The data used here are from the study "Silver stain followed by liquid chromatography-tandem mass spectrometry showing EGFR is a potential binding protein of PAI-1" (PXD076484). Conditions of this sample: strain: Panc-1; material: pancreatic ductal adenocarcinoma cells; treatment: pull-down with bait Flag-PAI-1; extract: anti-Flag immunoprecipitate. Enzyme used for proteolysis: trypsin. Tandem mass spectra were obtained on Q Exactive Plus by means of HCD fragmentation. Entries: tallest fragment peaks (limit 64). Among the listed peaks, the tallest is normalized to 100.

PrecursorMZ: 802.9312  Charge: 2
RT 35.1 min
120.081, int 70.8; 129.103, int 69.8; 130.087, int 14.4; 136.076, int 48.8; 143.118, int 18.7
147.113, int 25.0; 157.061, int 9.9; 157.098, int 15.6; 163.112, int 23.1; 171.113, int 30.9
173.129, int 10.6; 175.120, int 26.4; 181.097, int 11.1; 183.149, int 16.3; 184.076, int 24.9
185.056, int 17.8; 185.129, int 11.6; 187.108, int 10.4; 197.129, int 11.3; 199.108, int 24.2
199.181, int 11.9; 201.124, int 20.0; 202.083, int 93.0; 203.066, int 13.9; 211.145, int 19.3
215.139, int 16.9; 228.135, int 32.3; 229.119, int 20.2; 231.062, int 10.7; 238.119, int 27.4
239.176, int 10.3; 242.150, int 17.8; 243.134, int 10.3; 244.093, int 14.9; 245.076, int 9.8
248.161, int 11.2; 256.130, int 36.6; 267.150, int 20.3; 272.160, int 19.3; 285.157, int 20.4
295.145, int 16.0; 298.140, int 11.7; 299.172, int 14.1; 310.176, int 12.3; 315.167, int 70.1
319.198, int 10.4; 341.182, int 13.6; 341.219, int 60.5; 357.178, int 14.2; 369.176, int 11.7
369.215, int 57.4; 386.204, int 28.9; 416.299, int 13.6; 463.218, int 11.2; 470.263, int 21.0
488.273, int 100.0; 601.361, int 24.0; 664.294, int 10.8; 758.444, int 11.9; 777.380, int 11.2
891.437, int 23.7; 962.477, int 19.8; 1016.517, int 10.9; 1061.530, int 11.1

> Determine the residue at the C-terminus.
Threonine, symbol T.

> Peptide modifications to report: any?
No modifications to list.

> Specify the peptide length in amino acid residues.
A total of 15 residues.

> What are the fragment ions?
136.076  imm Y
185.056  b2-NH3
202.083  b2
215.139  y2-H2O
238.119  int. PTG-H2O
256.130  int. PTG
272.160  y3-H2O
298.140  b3-NH3
299.172  int. NLA
315.167  b3
341.219  int. IVQ
369.176  b4-NH3
369.215  int. LPTG
386.204  b4
463.218  int. LAYD
470.263  y5-H2O
488.273  y5
601.361  y6
664.294  b6
777.380  b7

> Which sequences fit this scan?
SNLAYDIVQLPTGLT
Reliability: 99%